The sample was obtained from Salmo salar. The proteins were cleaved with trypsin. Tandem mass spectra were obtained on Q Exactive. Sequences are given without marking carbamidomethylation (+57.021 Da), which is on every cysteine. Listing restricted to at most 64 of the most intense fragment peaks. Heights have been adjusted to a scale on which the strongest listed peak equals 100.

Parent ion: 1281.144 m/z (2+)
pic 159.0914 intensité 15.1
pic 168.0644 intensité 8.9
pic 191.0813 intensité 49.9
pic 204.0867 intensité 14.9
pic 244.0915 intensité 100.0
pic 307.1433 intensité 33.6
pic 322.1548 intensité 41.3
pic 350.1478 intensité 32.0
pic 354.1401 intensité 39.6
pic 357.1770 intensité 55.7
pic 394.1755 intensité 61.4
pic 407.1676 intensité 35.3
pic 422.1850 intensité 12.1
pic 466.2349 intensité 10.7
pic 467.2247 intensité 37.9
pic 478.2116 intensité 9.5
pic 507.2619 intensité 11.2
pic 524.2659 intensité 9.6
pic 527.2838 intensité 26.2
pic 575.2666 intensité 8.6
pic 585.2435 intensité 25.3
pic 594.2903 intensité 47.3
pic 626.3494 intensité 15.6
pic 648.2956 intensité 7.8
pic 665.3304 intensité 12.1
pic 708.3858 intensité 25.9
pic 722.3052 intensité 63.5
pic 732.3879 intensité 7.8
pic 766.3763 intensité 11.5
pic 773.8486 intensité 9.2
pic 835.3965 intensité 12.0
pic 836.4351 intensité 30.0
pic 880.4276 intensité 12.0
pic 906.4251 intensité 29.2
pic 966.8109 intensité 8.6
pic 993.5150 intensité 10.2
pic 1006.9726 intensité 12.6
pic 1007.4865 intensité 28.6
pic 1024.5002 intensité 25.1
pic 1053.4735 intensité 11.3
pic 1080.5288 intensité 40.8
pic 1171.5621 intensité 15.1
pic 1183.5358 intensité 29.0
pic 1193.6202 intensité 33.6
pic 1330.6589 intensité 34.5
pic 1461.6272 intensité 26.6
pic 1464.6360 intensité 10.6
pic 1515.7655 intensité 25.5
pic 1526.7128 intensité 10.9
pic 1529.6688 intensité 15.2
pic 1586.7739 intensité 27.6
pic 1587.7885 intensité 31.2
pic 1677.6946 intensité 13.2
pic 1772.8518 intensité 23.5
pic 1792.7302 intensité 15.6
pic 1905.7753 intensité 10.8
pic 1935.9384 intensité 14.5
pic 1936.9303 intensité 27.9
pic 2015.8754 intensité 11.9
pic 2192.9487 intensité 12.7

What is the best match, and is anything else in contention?
DQILGVYWAGQHLSLNTASISCK
ID confidence: confident, 99%
Close rivals: none

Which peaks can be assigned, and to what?
immonium W at 159.0914 | b2 at 244.0915 | y2 at 307.1433 | b3 at 357.1770 | y3 at 394.1755 | y4 at 507.2619 | b5 at 527.2838 | y5 at 594.2903 | b6 at 626.3494 | y6-NH3 at 648.2956 | y6 at 665.3304 | b13-H2O 2+ at 732.3879 | y7 at 766.3763 | y8 at 880.4276 | y9 at 993.5150 | y10 at 1080.5288 | y11 at 1193.6202 | y12 at 1330.6589 | y14 at 1515.7655 | y15 at 1586.7739 | y15 13C at 1587.7885 | y16 at 1772.8518 | y17 at 1935.9384 | y17 13C at 1936.9303
Apparently also in the isolation window: YWGAAAYLQSGNDDHWVIDTDYDNYAIHYSCR, charge 3, m/z 1280.56; its peaks: b2 at 350.1478 | y3 at 422.1850 | b4 at 478.2116 | y4 at 585.2435 | y5 at 722.3052 | y7 at 906.4251 | y9 at 1183.5358 | y11 at 1461.6272 | y13 at 1677.6946 | y14 at 1792.7302